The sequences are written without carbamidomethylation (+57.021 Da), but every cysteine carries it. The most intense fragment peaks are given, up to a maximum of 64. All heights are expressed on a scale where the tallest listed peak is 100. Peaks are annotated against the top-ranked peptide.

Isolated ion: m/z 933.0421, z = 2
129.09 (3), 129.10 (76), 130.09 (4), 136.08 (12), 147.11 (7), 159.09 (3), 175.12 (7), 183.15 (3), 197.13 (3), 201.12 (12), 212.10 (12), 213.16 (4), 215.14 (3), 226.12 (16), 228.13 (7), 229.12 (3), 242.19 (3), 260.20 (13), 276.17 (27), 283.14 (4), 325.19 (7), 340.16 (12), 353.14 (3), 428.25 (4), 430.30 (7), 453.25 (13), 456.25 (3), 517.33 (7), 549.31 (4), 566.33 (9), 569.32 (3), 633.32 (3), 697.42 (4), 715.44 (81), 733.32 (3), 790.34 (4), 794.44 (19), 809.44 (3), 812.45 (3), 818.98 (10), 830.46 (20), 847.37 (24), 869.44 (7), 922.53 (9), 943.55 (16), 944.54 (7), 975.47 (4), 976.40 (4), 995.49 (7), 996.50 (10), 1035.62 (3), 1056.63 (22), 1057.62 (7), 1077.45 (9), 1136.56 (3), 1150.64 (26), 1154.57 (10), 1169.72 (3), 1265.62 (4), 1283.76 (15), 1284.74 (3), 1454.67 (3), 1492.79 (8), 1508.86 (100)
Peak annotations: y1 (147.11), y2 (260.20), y4 (430.30), y5 (517.33), y7 (715.44), y8 (830.46), y9 (943.55), y10 (1056.63), y11 (1169.72), y12 (1283.76), y14 (1508.86), y15^2+ (818.98), b2 (229.12), b7 (809.44), b8 (922.53), b9 (1035.62), b10 (1150.64), b14 (1492.79), y1-H2O (129.10), y1-NH3 (130.09), y2-H2O (242.19), y7-H2O (697.42), y8-H2O (812.45), b15-H2O^2+ (794.44), a2 (201.12), int PQ (226.12), int NL (228.13), int PQN (340.16), int PQNL (453.25), int PTSGI (456.25), int PQNLL (566.33), int PTSGIL (569.32)
Top hit: DIKPQNLLLDPTSGILK, probability 99%
Molecular formula: C84H145N21O26
Calculated mass: 1864.0670 Da
Mass error: +1.4 ppm
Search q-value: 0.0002
Protein match: Glycogen synthase kinase 1 (BJF96_g6005, A0A2J8FG37)
Position in protein: 160-176
Taxon: Verticillium dahliae
Neutral mass: 1864.070 Da
Order not fixed by the main ion series: D1-I2, P4-Q5, P11-T12

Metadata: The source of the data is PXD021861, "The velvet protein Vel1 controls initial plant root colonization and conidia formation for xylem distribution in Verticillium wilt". The sample analysed here came from Verticillium dahliae JR2. Protease for the digest: trypsin. MS used: Q Exactive HF. The peak lists were processed by MaxQuant, which moves fragments of known charge to their 1+ m/z.